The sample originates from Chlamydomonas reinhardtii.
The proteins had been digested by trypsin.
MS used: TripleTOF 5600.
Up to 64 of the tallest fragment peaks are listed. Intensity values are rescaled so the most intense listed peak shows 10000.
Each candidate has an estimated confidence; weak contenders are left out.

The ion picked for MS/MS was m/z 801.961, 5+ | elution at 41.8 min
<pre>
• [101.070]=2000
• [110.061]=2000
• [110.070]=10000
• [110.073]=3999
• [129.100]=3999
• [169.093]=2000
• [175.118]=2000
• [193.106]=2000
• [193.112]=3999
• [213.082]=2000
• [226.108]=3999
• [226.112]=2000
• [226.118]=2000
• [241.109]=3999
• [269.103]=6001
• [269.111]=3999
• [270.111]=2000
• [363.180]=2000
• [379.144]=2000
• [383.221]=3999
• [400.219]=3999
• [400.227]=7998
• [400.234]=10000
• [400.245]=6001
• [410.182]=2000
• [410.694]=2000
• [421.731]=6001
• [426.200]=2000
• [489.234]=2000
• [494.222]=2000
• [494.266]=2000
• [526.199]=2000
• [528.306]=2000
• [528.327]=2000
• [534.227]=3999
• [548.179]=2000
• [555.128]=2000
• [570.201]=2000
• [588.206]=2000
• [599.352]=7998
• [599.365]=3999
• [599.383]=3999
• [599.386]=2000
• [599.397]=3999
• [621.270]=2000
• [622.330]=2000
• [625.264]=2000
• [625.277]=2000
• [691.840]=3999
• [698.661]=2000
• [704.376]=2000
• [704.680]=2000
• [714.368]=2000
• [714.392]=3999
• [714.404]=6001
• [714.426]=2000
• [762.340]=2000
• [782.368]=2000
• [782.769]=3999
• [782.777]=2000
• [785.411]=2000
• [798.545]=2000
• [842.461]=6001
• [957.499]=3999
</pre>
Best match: HMQEVHGVS(ph)IQHDSDDERDKEAPAAGEDGADAKPQR, 75% / HMQEVHGVSIQHDS(ph)DDERDKEAPAAGEDGADAKPQR, 15%
These differ only in where the modification sits.
Measured neutral mass: 4004.769 Da
Fragment annotation for the first candidate:
| m/z | ion |
|---|---|
| 175.12 | y1 |
| 400.23 | y3 |
| 528.33 | y4 |
| 599.37 | y5 |
| 714.39 | y6 |
| 785.41 | y7 |
| 842.46 | y8 |
| 421.73 | y8^2+ |
| 691.84 | y14^2+ |
| 269.10 | b2 |
| 526.20 | b4 |
| 625.28 | b5 |
| 762.34 | b6 |
| 410.18 | b7^2+ |
| 494.22 | b9-98^2+ |
| 241.11 | a2 |
| 782.37 | parent-98^5+ |
| 798.55 | parent-17^5+ |
| 400.23 | int. RDK |
| 426.20 | int. PAAGE |
| 101.07 | imm. Q |
| 110.07 | imm. H |